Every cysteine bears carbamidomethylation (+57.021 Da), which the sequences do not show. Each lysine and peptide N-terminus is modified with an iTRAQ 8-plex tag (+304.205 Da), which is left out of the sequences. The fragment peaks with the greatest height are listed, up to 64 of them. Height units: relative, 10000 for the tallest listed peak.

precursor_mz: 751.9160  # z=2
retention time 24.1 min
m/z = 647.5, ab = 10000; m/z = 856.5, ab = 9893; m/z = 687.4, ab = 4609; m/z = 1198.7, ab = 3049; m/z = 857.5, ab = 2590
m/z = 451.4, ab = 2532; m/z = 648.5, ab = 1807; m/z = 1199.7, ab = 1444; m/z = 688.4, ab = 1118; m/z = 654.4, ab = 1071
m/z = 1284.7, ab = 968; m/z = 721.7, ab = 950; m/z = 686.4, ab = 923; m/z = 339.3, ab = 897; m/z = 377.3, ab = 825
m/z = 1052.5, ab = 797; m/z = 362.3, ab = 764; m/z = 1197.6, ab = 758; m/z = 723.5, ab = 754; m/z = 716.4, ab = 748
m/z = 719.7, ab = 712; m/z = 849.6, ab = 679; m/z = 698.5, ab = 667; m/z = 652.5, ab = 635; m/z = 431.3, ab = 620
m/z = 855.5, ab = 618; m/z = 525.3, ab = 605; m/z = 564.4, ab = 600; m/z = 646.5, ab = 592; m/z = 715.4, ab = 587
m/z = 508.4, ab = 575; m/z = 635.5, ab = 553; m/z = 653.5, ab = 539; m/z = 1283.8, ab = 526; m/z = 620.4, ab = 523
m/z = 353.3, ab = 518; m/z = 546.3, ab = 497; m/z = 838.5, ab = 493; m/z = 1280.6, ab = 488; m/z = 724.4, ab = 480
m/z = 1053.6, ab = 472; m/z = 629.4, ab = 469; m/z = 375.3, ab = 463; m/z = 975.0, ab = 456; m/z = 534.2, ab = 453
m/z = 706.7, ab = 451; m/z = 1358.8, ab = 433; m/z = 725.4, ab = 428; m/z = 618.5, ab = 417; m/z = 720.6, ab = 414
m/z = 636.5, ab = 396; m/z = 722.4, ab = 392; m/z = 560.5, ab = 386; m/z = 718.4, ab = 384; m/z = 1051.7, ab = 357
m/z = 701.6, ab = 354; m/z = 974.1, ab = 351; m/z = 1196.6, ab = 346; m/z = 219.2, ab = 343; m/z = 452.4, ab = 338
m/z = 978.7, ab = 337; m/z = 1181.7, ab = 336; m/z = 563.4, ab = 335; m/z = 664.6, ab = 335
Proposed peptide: GYESDPVK [99%]
Modifications: only the fixed ones; Theoretical neutral mass: 1501.8238 Da; Cleavages seen: 5 of 7; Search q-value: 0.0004; Measured neutral mass: 1501.817 Da
Ion assignments:
- b1, 362.3
- y1, 451.4
- y1 M+1, 452.4
- b2, 525.3
- y3, 647.5
- y3 M+1, 648.5
- b3, 654.4
- b4-H2O, 723.5
- b5-H2O, 838.5
- y5, 849.6
- b5, 856.5
- b5 M+1, 857.5
- y6, 978.7
- b7, 1052.5
- b7 M+1, 1053.6

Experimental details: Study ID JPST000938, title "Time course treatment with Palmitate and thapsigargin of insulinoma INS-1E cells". organism=Rattus rattus. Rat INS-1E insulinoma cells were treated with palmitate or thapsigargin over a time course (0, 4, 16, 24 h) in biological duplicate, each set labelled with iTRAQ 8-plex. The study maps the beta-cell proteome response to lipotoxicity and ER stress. Conditions of this sample: material: INS-1E insulinoma cells; strain: INS-1E. Cleavage enzyme: trypsin. Spectra were recorded on LTQ Orbitrap Velos using CID fragmentation. Low-resolution MS/MS; allow 0.5 m/z on fragment masses.